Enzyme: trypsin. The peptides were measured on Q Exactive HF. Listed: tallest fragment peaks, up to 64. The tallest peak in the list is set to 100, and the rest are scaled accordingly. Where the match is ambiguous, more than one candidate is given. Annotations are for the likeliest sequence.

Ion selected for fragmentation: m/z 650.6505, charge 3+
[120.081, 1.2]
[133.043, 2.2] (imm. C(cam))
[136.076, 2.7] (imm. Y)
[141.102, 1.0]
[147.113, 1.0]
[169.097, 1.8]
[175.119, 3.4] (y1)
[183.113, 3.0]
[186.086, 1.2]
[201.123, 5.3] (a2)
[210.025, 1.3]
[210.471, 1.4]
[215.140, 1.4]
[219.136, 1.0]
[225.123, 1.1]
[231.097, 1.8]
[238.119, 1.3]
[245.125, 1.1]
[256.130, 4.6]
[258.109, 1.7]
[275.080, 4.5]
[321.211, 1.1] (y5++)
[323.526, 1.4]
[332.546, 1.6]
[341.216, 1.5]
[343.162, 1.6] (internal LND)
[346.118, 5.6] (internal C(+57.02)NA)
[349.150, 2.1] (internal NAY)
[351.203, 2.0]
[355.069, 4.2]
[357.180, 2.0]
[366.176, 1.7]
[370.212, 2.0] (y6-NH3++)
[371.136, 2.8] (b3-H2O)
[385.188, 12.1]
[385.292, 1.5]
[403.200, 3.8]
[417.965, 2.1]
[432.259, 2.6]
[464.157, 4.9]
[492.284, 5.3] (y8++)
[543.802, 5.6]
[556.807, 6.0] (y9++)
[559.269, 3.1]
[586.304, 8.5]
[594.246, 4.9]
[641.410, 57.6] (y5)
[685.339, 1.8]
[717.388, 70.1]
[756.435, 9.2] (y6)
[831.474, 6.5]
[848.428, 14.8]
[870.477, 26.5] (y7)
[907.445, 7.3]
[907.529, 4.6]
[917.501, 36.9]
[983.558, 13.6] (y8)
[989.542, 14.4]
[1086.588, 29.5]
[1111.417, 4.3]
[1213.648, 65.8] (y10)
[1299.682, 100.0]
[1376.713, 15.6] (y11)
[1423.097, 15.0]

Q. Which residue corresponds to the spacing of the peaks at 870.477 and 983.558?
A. The spacing of 113.081 matches leucine or isoleucine (L/I), whose residue mass is 113.084.

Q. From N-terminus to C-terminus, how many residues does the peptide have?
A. The peptide has 16 residues.

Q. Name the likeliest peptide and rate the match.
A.
- EVC(+57.02)NAYTELNDPLKQR (prob. 99%)

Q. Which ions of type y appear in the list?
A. y1, y5, y6, y7, y8, y9, y10 and y11.